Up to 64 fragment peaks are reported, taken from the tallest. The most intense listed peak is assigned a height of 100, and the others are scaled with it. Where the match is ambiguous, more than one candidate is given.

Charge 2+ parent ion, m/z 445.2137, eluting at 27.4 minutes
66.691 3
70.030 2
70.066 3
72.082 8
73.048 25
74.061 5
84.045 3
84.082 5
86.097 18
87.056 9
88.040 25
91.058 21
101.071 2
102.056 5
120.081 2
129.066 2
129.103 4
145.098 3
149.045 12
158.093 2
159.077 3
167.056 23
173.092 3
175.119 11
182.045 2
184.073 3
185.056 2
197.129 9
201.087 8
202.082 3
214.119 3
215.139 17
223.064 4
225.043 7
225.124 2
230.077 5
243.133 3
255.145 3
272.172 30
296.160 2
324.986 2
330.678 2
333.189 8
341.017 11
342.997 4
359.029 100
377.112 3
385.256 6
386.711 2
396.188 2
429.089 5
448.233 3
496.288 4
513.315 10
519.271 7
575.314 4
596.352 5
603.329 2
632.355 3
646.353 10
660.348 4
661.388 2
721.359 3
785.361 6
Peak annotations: 70.066 is P immonium, 84.045 is Q-NH3 immonium, 86.097 is L/I immonium, 87.056 is a1, 88.040 is D immonium, 101.071 is Q immonium, 158.093 is y1-NH3, 175.119 is y1, 202.082 is a2, 230.077 is b2, 255.145 is y2-NH3, 272.172 is y2, 330.678 is y5(2+), 377.112 is b3, 385.256 is y3, 496.288 is y4-NH3, 513.315 is y4, 596.352 is y5-CH4SO, 660.348 is y5
Match: NDM(ox)QIPR (secure)
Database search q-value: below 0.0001
Measured neutral mass: 888.413 Da

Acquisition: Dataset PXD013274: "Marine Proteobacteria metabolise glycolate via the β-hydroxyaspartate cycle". The material is from Paracoccus denitrificans PD1222. Sample conditions: strain: PD1222; material: cells; time: mid-exponential phase; extract: SDS lysate, tryptic peptides (SP3). Protease used: trypsin. The peptides were measured on Q Exactive.